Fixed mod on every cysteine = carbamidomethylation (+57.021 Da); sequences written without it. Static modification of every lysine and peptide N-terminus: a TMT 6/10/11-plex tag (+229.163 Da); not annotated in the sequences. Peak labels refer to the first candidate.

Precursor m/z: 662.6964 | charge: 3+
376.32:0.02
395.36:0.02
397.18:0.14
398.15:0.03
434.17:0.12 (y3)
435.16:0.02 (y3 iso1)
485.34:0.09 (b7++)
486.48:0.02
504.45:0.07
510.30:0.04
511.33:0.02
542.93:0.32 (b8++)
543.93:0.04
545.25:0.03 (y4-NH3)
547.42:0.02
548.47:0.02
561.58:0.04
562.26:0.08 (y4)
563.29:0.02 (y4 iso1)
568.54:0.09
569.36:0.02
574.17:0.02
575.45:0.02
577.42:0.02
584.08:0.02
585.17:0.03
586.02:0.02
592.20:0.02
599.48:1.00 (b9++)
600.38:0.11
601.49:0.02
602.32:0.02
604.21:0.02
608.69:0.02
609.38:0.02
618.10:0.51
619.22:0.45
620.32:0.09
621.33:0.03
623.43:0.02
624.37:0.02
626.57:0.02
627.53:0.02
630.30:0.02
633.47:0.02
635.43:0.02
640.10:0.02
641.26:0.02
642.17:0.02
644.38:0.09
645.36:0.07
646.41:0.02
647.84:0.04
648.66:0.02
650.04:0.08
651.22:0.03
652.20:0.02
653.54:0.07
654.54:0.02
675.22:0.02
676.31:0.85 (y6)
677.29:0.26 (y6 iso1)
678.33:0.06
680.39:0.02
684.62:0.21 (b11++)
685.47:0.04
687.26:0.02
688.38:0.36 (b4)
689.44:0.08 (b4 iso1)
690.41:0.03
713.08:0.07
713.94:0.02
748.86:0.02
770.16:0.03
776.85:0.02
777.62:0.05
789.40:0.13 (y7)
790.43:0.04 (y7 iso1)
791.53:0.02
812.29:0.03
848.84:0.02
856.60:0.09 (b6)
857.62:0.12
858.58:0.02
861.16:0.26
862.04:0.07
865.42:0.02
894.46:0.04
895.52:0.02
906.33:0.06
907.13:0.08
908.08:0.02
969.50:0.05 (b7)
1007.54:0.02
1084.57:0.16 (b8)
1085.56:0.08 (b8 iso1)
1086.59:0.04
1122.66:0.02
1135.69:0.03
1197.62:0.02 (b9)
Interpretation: MDVIPAIDLLGGQCVR
Est. probability: 99%
Mods: only the fixed ones
Monoisotopic mass: 1985.0641 Da
Error: +1.6 ppm
Matched intensity: 51%
Organism: Synechococcus elongatus
Stretches of unproven order: M1-I4, P5-A6, C14-R16

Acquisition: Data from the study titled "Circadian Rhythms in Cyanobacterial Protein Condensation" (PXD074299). Taxon: Synechococcus elongatus PCC 7942 = FACHB-805. Experimental condition: strain: PCC 7942; time: dawn; extract: soluble supernatant fraction. Proteins were proteolysed with trypsin. Mass spectrometer Orbitrap Fusion Lumos, fragmentation CID. Fragment masses are of low resolution, good to about 0.5 m/z.